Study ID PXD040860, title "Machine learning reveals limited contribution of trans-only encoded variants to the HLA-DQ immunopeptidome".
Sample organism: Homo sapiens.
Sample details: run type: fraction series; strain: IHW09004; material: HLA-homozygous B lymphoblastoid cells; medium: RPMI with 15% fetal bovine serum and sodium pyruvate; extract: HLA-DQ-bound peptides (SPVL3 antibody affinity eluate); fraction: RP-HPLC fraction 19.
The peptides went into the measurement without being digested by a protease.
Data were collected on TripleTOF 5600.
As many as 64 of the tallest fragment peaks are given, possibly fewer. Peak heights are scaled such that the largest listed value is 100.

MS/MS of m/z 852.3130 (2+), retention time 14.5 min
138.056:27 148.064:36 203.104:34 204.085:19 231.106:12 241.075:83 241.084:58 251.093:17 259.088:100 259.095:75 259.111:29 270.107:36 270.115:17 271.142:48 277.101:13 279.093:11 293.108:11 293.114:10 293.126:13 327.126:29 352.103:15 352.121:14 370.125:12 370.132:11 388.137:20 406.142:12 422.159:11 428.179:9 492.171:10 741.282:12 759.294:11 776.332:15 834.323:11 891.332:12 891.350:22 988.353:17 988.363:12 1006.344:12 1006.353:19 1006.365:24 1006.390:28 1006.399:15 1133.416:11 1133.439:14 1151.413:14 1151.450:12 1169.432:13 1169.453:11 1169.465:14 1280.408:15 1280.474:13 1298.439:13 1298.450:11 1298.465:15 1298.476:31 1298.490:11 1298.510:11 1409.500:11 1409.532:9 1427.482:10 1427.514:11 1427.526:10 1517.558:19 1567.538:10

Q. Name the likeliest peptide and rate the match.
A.
1) GPGDTSNFDDYEEEE (99%)

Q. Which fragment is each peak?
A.
259.095,y2-H2O+
270.107,internal PGD
277.101,y2+
327.126,b4+
388.137,y3-H2O+
406.142,y3+
428.179,b5+
492.171,internal NFDD
759.294,b8-NH3+
776.332,b8+
891.350,b9+
988.363,b10-H2O+
1006.365,b10+
1151.413,b11-H2O+
1169.432,b11+
1280.474,b12-H2O+
1298.476,b12+
1409.500,b13-H2O+
1427.526,b13+

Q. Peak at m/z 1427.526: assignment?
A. The peak at m/z 1427.526 is the ion b13+, which here means the first 13 residues (GPGDTSNFDDYEE), charge 1+.